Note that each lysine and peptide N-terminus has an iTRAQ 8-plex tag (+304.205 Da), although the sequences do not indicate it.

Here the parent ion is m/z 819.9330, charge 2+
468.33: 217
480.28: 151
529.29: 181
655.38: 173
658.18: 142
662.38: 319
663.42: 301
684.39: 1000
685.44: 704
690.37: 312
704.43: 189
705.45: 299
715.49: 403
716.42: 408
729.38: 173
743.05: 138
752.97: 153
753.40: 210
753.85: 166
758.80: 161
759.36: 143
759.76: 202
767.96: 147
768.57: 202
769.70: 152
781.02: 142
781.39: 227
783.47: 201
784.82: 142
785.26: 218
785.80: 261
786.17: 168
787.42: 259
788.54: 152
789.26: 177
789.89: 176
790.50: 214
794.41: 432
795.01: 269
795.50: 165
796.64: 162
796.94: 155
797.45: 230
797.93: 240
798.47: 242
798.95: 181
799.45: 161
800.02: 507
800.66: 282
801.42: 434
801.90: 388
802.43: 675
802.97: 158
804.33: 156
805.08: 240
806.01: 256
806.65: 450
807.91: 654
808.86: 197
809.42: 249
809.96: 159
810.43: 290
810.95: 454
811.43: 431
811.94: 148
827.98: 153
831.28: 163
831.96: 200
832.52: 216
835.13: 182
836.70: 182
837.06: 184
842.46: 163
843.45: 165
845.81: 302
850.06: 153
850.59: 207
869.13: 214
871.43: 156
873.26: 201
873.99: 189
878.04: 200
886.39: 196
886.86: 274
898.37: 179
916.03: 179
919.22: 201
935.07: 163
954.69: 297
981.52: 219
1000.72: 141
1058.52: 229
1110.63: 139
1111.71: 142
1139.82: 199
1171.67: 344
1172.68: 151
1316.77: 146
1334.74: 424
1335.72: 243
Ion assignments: 810.95 prec-H2O^2, 1171.67 y10, 797.45 b4, 1058.52 y9, 981.52 b6, 468.33 b1, 529.29 y4, 729.38 y6, 842.46 y7, 1172.68 y10 isotope, 658.18 y5, 1110.63 b7
ID: YLSELAEQPER 90%
Mods: only the fixed ones | Calculated monoisotopic mass: 1637.8568 Da | Precursor mass error: -3.2 ppm | Intensity explained: 11% | Bond coverage: 6 of 10 | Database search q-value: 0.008 | Organism: Mus musculus | Neutral mass: 1637.851 Da | Stretches of unproven order: S3-E4, Q8-R11

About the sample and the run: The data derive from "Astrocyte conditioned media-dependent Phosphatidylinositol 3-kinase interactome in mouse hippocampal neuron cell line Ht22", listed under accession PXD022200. In terms of species, the sample is from Mus musculus. Experimental condition: strain: Ht22; material: cells; extract: PI3K p85 immunoprecipitate; mixed channels: astrocyte conditioned media x3, cell-free media x3, blocking-peptide negative control. Proteins were proteolysed with trypsin. MS2 spectra: CID, acquired on Orbitrap Fusion. Fragments were measured at unit resolution, so match them within 0.5 m/z.